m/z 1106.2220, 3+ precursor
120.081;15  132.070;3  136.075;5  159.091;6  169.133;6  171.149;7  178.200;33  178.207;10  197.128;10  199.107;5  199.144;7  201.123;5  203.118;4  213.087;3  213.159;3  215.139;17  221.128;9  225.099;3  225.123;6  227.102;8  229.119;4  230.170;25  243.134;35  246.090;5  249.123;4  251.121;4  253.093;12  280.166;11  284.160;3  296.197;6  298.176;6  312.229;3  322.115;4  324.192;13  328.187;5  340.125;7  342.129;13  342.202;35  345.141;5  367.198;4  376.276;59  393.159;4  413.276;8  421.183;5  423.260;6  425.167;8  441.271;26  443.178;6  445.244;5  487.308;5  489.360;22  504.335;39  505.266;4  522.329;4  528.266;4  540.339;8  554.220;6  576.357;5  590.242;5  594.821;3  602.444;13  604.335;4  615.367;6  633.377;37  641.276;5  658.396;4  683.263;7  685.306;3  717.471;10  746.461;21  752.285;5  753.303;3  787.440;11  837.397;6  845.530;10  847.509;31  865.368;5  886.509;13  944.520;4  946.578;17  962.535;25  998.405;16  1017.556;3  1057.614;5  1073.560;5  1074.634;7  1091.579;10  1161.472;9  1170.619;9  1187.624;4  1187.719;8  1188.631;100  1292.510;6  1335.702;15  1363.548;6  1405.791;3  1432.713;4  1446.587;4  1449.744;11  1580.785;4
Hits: {"ELVVVYGTTENSPVTFMNFPEDTLEQK[TMT6plex]": "very strong, 99%"}
PTMs: a TMT 6/10/11-plex tag on K27
Bond coverage: 13 of 26
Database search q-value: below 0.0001
Order taken from the database: E1-L2, Y6-F16, P20-D22
Ions assigned:
1188.631,y(8)
376.276,y(1)
504.335,y(2)
633.377,y(3)
342.202,b(3)
243.134,b(2)
847.509,y(5)
441.271,b(4)
230.170,whole tag
746.461,y(4)
215.139,a(2)
1335.702,y(9)
120.081,imm(F)
342.129,internal PED
324.192,b(3)-H2O
1449.744,y(10)
280.166,internal PVT-H2O
197.128,internal PV
221.128,internal TF-CO
1170.619,y(8)-H2O
227.102,internal PE
540.339,b(5)
413.276,a(4)
199.144,internal VV
171.149,internal VV-CO
423.260,b(4)-H2O
298.176,internal PVT
225.123,b(2)-H2O
443.178,internal PEDT
169.133,internal PV-CO
615.367,y(3)-H2O
136.075,imm(Y)
199.107,internal PE-CO
487.308,y(2)-NH3
1073.560,b(10)-H2O
201.123,internal VT
445.244,internal PVTF
246.090,internal MN
345.141,internal TEN
249.123,internal TF
1580.785,y(11)
1432.713,y(10)-NH3
393.159,internal FMN
522.329,b(5)-H2O
685.306,internal PEDTLE
312.229,internal LVV
594.821,y(8)²⁺
213.159,internal LV
284.160,internal SPV

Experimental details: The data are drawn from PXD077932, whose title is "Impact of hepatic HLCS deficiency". Sample organism: Mus musculus. The sample: run type: fraction series; material: liver; genotype: Hlcs floxed; time: 24 h fasted; tmt mix: eGFP-injected control and iCre-injected Hlcs liver knockout; fraction: 14. Digestion enzyme: trypsin. Note that the data were acquired on Orbitrap Fusion Lumos with HCD fragmentation.